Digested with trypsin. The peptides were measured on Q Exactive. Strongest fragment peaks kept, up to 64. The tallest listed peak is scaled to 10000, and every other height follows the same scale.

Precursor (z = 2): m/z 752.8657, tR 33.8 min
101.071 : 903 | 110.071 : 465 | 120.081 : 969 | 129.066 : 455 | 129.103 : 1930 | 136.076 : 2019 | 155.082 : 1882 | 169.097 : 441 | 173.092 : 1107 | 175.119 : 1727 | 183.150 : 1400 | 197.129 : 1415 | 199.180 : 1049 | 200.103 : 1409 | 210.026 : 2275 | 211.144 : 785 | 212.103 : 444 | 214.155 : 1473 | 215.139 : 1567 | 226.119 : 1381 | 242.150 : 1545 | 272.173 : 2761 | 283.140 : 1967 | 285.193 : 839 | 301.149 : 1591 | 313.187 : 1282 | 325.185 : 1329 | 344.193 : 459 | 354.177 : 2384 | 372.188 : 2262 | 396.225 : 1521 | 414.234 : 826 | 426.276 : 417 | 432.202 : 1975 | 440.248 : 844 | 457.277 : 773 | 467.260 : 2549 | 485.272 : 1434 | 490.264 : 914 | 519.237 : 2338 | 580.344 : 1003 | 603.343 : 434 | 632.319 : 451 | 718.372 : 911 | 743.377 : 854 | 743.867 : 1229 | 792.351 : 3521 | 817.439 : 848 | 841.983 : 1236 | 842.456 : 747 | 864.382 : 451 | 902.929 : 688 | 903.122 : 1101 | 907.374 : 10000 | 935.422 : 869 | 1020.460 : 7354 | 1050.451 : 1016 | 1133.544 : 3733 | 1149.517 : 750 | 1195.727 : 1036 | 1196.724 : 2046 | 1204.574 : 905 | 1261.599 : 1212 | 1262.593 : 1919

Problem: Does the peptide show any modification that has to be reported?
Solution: Yes, the peptide bears carbamidomethylation on C9 and carbamidomethylation on C12.

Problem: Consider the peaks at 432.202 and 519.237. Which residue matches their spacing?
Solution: The two peaks differ by 87.035; this matches serine (S), residue mass 87.032.

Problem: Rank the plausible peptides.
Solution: ATAGALIDC(+57.02)LSC(+57.02)PR 99%

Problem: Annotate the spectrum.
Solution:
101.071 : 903 [internal AG-CO] | 110.071 : 465 [unassigned] | 120.081 : 969 [unassigned] | 129.066 : 455 [internal AG] | 129.103 : 1930 [unassigned] | 136.076 : 2019 [unassigned] | 155.082 : 1882 [b2-H2O] | 169.097 : 441 [unassigned] | 173.092 : 1107 [b2] | 175.119 : 1727 [y1] | 183.150 : 1400 [unassigned] | 197.129 : 1415 [unassigned] | 199.180 : 1049 [unassigned] | 200.103 : 1409 [internal AGA] | 210.026 : 2275 [unassigned] | 211.144 : 785 [unassigned] | 212.103 : 444 [unassigned] | 214.155 : 1473 [unassigned] | 215.139 : 1567 [unassigned] | 226.119 : 1381 [b3-H2O] | 242.150 : 1545 [internal GAL] | 272.173 : 2761 [y2] | 283.140 : 1967 [b4-H2O] | 285.193 : 839 [unassigned] | 301.149 : 1591 [b4] | 313.187 : 1282 [internal AGAL] | 325.185 : 1329 [unassigned] | 344.193 : 459 [a5] | 354.177 : 2384 [b5-H2O] | 372.188 : 2262 [b5] | 396.225 : 1521 [unassigned] | 414.234 : 826 [unassigned] | 426.276 : 417 [unassigned] | 432.202 : 1975 [y3] | 440.248 : 844 [unassigned] | 457.277 : 773 [a6] | 467.260 : 2549 [b6-H2O] | 485.272 : 1434 [b6] | 490.264 : 914 [unassigned] | 519.237 : 2338 [y4] | 580.344 : 1003 [b7-H2O] | 603.343 : 434 [unassigned] | 632.319 : 451 [y5] | 718.372 : 911 [unassigned] | 743.377 : 854 [unassigned] | 743.867 : 1229 [precursor-H2O++] | 792.351 : 3521 [y6] | 817.439 : 848 [unassigned] | 841.983 : 1236 [unassigned] | 842.456 : 747 [unassigned] | 864.382 : 451 [unassigned] | 902.929 : 688 [unassigned] | 903.122 : 1101 [unassigned] | 907.374 : 10000 [y7] | 935.422 : 869 [unassigned] | 1020.460 : 7354 [y8] | 1050.451 : 1016 [unassigned] | 1133.544 : 3733 [y9] | 1149.517 : 750 [unassigned] | 1195.727 : 1036 [unassigned] | 1196.724 : 2046 [unassigned] | 1204.574 : 905 [y10] | 1261.599 : 1212 [y11] | 1262.593 : 1919 [unassigned]

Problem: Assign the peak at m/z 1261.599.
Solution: The m/z 1261.599 peak is y11, meaning the last 11 residues (GALIDCLSCPR), charge 1+.

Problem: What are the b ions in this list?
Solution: b2, b4, b5 and b6.

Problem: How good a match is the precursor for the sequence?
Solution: Calculation gives m/z 752.8660, hence an error of -0.4 ppm.

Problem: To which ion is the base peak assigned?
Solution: m/z 907.374 is y7: the last 7 residues (DCLSCPR), charge 1+.